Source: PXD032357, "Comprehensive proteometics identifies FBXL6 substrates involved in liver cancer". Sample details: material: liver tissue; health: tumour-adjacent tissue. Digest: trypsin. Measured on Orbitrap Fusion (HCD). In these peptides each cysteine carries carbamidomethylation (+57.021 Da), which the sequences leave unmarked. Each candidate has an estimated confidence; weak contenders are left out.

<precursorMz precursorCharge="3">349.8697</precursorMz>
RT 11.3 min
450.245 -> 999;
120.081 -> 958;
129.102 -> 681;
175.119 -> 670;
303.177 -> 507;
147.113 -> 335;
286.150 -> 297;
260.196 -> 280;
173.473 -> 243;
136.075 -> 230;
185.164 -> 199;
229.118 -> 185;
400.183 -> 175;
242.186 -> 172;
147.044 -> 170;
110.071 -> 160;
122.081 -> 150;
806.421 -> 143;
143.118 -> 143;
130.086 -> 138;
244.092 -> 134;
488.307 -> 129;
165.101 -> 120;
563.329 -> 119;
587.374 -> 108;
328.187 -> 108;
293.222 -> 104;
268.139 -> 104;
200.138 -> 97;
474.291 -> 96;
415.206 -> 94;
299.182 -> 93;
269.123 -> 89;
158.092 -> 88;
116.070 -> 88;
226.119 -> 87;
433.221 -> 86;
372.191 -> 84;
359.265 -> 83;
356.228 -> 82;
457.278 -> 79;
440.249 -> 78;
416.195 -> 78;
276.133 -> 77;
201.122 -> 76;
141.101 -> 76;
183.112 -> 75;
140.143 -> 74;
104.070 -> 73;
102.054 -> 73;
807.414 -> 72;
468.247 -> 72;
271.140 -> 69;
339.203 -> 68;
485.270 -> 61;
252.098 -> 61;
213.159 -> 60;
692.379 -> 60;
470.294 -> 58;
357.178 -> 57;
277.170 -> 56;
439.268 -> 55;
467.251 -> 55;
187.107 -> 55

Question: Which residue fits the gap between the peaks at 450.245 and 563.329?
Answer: A residue mass of 113.084, that of leucine or isoleucine (L/I), matches the observed gap of 113.084.

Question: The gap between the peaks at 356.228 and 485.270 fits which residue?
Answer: The interval measures 129.042 and matches glutamate (E), residue mass 129.043.

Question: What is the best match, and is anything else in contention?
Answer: LKNELFQR
ID confidence: near certain
Also possible: none found

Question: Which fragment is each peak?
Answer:
175.12,y1
303.18,y2
450.25,y3
563.33,y4
806.42,y6
242.19,b2
356.23,b3
485.27,b4
158.09,y1-NH3
286.15,y2-NH3
433.22,y3-NH3
339.20,b3-NH3
468.25,b4-NH3
457.28,a4
244.09,int. NE
276.13,int. FQ
357.18,int. NEL
102.05,immonium E
120.08,immonium F

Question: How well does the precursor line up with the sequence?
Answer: The error is 0.0 ppm, given a calculated m/z of 349.8697.

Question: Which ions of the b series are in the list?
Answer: b2, b3 and b4.

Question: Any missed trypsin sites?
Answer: Missed after K2; count 1.

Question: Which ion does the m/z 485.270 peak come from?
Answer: The annotation at m/z 485.270 is b4, which stands for the first 4 residues (LKNE), charge 1+.